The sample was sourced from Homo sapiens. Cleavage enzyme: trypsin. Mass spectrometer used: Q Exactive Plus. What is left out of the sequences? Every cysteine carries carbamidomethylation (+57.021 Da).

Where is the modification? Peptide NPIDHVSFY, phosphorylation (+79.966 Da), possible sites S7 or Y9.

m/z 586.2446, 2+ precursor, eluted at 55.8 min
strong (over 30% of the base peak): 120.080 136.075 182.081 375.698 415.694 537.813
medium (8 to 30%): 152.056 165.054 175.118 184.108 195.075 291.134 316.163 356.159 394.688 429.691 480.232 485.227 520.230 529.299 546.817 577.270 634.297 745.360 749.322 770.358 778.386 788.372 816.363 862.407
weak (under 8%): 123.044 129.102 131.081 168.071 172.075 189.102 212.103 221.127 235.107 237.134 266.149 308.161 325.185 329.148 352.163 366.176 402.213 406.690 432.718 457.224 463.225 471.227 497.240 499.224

Looking at y1 at 182.081 and y2 at 329.148, the match is with S7, not with Y9. NPIDHVS[Phospho]FY, modified at S7.

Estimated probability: 0.99
Assigned peaks: immonium F 120.080; immonium Y 136.075; y1 182.081; a2 184.108; b2-NH3 195.075; b2 212.103; b3-NH3 308.161; b3 325.185; y2 329.148; internal IDH 366.176; internal PIDH 463.225; y8-H3PO4++ 480.232; y4-H3PO4 497.240; b5 577.270; y5-H3PO4 634.297; b7-H3PO4 745.360; y6-H3PO4 749.322; y7-H3PO4 862.407